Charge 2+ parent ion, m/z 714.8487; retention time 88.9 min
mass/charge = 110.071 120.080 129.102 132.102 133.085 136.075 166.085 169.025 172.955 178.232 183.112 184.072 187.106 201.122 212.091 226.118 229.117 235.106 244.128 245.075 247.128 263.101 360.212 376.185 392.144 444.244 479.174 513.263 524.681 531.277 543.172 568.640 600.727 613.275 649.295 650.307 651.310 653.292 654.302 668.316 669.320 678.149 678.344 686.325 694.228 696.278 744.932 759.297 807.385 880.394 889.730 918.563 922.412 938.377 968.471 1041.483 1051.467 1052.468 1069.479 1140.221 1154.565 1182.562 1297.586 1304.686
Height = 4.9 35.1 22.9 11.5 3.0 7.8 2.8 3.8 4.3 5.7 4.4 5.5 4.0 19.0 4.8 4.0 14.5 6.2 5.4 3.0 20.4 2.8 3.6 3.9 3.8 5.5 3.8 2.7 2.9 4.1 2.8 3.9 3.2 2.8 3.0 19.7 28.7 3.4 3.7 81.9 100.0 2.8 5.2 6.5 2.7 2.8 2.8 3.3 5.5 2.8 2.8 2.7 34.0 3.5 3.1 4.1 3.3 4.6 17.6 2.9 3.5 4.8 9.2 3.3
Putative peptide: KDSLSFEDFLDL (confident)
Mass error: +0.6 ppm; Share of listed intensity explained: 34%; Backbone bonds with an ion: 9 of 11; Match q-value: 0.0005; Source protein: Calcium and integrin-binding protein 1 (CIB1, Q99828); Location: 83-94; Taxon: Homo sapiens; Observed mass: 1427.683 Da; Order not shown by the fragments: K1-D2, S3-L4
Peaks accounted for: 120.080 [imm F]; 132.102 [y1]; 226.118 [b2-H2O]; 229.117 [y2-H2O]; 244.128 [b2]; 247.128 [y2]; 360.212 [y3]; 376.185 [int(DFL)]; 392.144 [int(FED)]; 444.244 [b4]; 479.174 [int(SFED)]; 513.263 [b5-H2O]; 531.277 [b5]; 649.295 [b11(2+)]; 678.344 [b6]; 807.385 [b7]; 922.412 [b8]; 1041.483 [a9]; 1051.467 [b9-H2O]; 1069.479 [b9]; 1154.565 [a10]; 1182.562 [b10]; 1297.586 [b11]

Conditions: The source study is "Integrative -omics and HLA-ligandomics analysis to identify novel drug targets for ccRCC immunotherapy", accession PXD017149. In terms of species, the sample is from Homo sapiens. Recorded for this sample: material: tumor tissue; clinical group: clear cell renal cell carcinoma; extract: HLA class II peptides (Tü39 and L243 immunoprecipitation). No protease digestion was performed before the peptides were measured. Instrument: LTQ Orbitrap, HCD.